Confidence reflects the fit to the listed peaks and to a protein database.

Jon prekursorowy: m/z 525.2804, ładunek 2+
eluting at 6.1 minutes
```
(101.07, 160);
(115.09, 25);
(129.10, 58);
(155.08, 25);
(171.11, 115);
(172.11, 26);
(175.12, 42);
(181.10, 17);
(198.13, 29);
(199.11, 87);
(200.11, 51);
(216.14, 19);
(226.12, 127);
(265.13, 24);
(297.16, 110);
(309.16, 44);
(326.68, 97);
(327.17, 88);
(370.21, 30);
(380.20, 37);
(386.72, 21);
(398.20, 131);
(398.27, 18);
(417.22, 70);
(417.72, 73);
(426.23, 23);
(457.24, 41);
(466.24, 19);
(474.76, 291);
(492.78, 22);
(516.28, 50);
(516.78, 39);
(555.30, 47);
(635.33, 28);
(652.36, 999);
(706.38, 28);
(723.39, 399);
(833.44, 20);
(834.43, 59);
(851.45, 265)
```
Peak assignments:
m/z 175.12: y_1
m/z 555.30: y_5
m/z 652.36: y_6
m/z 326.68: y_6 2+
m/z 723.39: y_7
m/z 851.45: y_8
m/z 426.23: y_8 2+
m/z 474.76: y_9 2+
m/z 199.11: b_2
m/z 327.17: b_3
m/z 398.20: b_4
m/z 635.33: y_6-NH3
m/z 833.44: y_8-H2O
m/z 834.43: y_8-NH3
m/z 417.22: y_8-H2O 2+
m/z 417.72: y_8-NH3 2+
m/z 466.24: y_9-NH3 2+
m/z 181.10: b_2-H2O
m/z 309.16: b_3-H2O
m/z 380.20: b_4-H2O
m/z 171.11: a_2
m/z 370.21: a_4
m/z 516.28: precursor-H2O 2+
m/z 155.08: PG internal
m/z 172.11: QA-CO internal
m/z 198.13: PQ-CO internal
m/z 200.11: QA internal
m/z 226.12: PQ internal
m/z 297.16: PQA internal
m/z 101.07: immonium Q
Ranked matches: {"TPQAPGSHVR": 0.99}
Modified residues: none | Molecular formula: C44H72N16O14 | Monoisotopic mass: 1048.5414 Da | Matched intensity: 92% | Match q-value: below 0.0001 | Observed mass: 1048.546 Da | Order not fixed by the main ion series: G6-V9

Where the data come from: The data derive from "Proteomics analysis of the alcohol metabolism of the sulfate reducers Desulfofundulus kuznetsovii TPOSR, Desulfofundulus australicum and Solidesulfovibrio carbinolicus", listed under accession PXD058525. Digest: trypsin. Precursors were fragmented using HCD; instrument: Orbitrap Exploris 480.